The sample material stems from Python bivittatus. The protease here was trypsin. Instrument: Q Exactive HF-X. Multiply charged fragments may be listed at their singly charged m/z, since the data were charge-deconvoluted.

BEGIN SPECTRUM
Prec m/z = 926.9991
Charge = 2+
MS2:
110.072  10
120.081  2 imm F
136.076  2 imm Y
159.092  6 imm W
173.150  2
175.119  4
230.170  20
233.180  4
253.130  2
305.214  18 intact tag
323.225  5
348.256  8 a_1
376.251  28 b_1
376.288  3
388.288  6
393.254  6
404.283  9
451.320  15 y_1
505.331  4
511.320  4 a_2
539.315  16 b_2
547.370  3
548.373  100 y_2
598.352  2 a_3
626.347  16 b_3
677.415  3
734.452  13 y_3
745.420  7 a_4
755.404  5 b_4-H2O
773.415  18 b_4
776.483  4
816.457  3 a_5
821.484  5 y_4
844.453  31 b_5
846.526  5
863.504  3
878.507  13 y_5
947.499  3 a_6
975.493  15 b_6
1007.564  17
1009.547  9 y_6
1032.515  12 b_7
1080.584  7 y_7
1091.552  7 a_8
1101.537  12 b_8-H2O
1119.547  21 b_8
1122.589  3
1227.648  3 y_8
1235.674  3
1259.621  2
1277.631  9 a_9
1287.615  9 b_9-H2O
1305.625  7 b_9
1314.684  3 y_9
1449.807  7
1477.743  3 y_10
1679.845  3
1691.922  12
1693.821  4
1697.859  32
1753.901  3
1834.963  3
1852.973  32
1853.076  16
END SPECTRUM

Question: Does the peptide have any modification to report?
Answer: Yes, modified as follows: a TMTpro tag on the N-terminus and a TMTpro tag on K11.

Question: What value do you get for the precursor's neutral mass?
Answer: The expression (m/z − 1.00728) × 2 evaluates to 1851.984 Da.

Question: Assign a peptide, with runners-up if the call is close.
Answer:
1. [TMTpro]-AYSFAMGSWPK[TMTpro]: secure, 99%

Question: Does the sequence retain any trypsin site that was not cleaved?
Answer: There are none.

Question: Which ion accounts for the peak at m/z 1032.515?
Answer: Peak m/z 1032.515 -> b_7: the first 7 residues (AYSFAMG), charge 1+.

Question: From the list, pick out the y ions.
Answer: y1, y2, y3, y4, y5, y6, y7, y8, y9 and y10.